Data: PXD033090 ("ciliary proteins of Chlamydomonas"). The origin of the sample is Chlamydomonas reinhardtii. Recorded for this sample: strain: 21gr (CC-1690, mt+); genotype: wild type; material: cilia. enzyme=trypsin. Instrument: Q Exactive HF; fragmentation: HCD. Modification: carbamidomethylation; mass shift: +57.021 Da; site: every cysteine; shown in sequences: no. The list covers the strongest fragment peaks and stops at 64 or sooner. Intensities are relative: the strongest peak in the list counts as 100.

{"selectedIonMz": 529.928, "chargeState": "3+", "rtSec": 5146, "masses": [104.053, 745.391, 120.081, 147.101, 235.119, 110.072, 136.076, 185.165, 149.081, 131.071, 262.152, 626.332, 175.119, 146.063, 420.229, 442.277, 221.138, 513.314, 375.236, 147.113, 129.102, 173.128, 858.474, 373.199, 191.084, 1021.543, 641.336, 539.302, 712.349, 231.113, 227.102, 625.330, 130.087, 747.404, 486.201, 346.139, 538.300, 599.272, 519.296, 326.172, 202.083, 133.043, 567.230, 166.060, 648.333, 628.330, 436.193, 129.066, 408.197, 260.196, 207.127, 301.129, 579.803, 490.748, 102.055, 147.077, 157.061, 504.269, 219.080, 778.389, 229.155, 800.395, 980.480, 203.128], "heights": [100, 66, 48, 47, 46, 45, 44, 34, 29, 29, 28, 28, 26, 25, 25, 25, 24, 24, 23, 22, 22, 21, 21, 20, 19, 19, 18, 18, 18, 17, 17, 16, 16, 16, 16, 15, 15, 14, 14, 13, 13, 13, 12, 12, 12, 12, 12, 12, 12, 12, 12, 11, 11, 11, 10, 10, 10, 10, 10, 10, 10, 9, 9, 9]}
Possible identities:
1) MSNPHYLPEVCIK: near certain, 99%
Explained intensity: 42% | Bond coverage: 11 of 12 | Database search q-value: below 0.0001 | Protein: AAA+ ATPase domain-containing protein (CHLRE_14g627576v5, A0A2K3CYE9) | Neutral mass: 1586.762 Da | Stretches of unproven order: M1-S2
Marked peaks: y1 147.113 | y2 260.196 | y3 420.229 | y4 519.296 | y5 648.333 | y6 745.391 | y6++ 373.199 | y7 858.474 | y8 1021.543 | y9++ 579.803 | y10++ 628.330 | b2 219.080 | b5 567.230 | y1-H2O 129.102 | y1-NH3 130.087 | a2 191.084 | PEV internal 326.172 | SNPH internal 436.193 | PEVC internal 486.201 | immonium E 102.055 | immonium M 104.053 | immonium H 110.072 | immonium C(cam) 133.043 | immonium Y 136.076